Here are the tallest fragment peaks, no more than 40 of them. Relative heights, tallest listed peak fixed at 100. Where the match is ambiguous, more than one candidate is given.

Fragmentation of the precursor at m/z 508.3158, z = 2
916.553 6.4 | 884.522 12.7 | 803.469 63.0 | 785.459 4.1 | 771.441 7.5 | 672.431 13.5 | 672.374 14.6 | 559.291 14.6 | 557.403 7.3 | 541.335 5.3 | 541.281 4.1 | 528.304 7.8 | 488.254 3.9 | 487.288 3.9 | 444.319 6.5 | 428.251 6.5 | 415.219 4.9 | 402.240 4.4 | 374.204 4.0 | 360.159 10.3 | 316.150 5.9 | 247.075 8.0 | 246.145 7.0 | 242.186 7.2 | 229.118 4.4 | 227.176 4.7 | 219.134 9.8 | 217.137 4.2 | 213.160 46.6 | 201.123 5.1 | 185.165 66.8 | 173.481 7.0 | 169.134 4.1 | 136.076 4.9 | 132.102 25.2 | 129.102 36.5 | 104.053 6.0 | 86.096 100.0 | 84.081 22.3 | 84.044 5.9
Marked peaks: 84.081 Imm-K-NH3, 86.096 Imm-L/I, 104.053 Imm-M, 132.102 y1, 185.165 a2, 201.123 DL-CO internal, 213.160 b2, 227.176 y2-H2O, 229.118 DL internal, 242.186 LK internal, 247.075 MD internal, 360.159 LMD internal, 402.240 y7++, 428.251 DLKA internal, 444.319 y4, 488.254 MDLK internal, 557.403 y5, 672.431 y6, 771.441 b7, 785.459 y7-H2O, 803.469 y7, 884.522 b8, 916.553 y8
Possible identities:
  VLMDLKALL: 0.99
Mods: none
Molecular formula: C47H86N10O12S
Monoisotopic mass: 1014.6147 Da
Precursor error: +2.3 ppm
Explained intensity: 75%
Bond coverage: 7 of 8
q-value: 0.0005
Observed mass: 1014.617 Da

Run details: Origin (species): Homo sapiens. Experimental condition: run type: fraction series; strain: SK-N-MC expressing HLA-A*02:01; material: cells; health: Ewing sarcoma; treatment: interferon gamma; dose: 100 IU/mL; time: 24 h; extract: HLA class I peptides (bb7.2 immunoprecipitation); fraction: 10. Digestion: none; peptides measured without protease treatment. Setup: Orbitrap Fusion, HCD.